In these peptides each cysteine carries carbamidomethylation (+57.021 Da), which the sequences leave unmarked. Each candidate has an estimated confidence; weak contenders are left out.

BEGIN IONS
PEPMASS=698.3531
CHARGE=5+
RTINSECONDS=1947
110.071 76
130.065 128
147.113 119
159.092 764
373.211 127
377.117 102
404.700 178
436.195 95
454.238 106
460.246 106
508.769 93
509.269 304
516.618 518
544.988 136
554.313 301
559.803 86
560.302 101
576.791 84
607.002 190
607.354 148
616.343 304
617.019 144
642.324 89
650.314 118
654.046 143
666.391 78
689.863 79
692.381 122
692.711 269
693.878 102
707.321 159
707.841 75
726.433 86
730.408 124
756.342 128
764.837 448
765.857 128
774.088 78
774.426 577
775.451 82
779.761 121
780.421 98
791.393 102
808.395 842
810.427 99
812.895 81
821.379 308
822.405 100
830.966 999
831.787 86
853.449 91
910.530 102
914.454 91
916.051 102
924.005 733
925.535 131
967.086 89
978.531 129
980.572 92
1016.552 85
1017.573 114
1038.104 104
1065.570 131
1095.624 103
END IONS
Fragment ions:
147.113,y(1) +K
373.211,y(3) +PE
460.246,y(4) +S
808.395,y(7) +PNH
404.700,y(7)++
454.238,y(8)++ +V
576.791,y(11)++ +SSA
650.314,y(12)++ +M(ox)
707.321,y(13)++ +N
764.837,y(14)++ +D
821.379,y(15)++ +I
726.433,b(7)
910.530,b(9) +AL
666.391,b(13)++
774.426,b(15)++ +TD
516.618,b(15)+++
830.966,b(16)++ +L
554.313,b(16)+++
924.005,b(17)++ +W
616.343,b(17)+++
654.046,b(18)+++ +I
692.381,b(19)+++ +D
780.421,b(8)-NH3
436.195,PNHS internal
110.071,immonium H
159.092,immonium W
692.711,b(19)+++ isotope
Rank 1: IRQLGSAALARHGTDLWIDNM(ox)SSAVPNHSPEK (prob. 0.90)
Modifications: oxidation on M21
Elemental formula: C149H239N47O48S
Theoretical neutral mass: 3486.7426 Da
Error: -3.9 ppm
Share of listed intensity explained: 65%
Bonds covered: 15 of 31
From protein: ADP-ribosylation factor GTPase-activating protein 2 (ARFGAP2, Q8N6H7)
Precursor neutral mass: 3486.729 Da
Residues the ladder does not order: I1-A7, A8-L9, A10-G13, T14-D15, S22-A24, P26-H28, P30-E31

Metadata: Organism: Homo sapiens. Digestion protease: trypsin. These are HCD spectra.